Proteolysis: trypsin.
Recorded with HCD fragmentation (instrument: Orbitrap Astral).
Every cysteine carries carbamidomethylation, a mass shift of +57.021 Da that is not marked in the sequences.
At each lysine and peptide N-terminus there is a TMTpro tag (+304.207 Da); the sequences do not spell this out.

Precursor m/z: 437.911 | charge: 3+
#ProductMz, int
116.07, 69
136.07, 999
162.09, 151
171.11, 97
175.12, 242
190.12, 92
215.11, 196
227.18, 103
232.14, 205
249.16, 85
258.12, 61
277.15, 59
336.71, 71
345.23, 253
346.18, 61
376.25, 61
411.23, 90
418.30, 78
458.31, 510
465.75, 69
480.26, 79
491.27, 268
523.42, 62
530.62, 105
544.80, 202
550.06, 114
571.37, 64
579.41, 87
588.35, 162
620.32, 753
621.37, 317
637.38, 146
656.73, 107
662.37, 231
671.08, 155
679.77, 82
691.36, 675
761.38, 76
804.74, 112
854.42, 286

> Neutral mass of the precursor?
A neutral mass of 1310.711 Da follows from (m/z − 1.00728) × 3.

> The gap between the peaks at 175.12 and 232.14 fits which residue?
The residue matching the gap of 57.02 is glycine (G), residue mass 57.02.

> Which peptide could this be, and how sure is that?
ADEAYLIGR (high)

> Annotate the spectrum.
Y immonium: 136.07
int IG: 171.11
y1: 175.12
y2-NH3: 215.11
int LI: 227.18
y2: 232.14
int YL-CO: 249.16
int YL: 277.15
y3: 345.23
b1: 376.25
y7²⁺: 411.23
y4: 458.31
b2: 491.27
b3: 620.32
y5: 621.37
b4: 691.36
b5: 854.42

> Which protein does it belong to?
Pyruvate carboxylase, mitochondrial (PC, P11498), residues 80 to 88.

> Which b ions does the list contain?
b1, b2, b3, b4 and b5.